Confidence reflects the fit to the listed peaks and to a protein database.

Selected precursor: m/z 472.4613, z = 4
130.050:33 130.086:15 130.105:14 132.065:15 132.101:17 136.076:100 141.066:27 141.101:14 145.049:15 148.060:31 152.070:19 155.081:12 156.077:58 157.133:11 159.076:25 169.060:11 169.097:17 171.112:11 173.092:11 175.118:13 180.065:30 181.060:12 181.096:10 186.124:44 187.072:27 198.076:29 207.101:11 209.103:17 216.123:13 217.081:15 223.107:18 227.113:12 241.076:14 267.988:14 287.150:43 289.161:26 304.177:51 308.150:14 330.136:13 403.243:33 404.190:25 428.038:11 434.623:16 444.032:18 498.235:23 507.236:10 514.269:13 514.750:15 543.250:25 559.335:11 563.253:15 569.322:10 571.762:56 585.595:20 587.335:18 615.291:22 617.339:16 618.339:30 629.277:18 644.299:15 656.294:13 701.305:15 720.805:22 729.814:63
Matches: {"GGEGKGGSDGGGSHRKEGEE": "probable, 90%"}
Formula: C72H115N27O33
Precursor mass error: +0.5 ppm
Matched intensity: 21%
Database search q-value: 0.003
Protein's organism: Homo sapiens
Order taken from the database: G1-K5, G12-E19
Ions assigned: 148.06 -> y1 +E; 514.75 -> y9++; 571.76 -> y11++ +GG; 629.28 -> y12++ +D; 701.31 -> y14++ +GS; 729.81 -> y15++ +G; 543.25 -> b7; 130.05 -> y1-H2O; 563.25 -> y11-NH3++; 720.81 -> y15-H2O++

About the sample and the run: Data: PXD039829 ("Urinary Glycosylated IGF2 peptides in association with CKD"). The analysed material came from Homo sapiens. The sample: material: urine; method: CE-MS/MS, Orbitrap Velos, positive mode, HCD. These are peptides measured without any protease digest.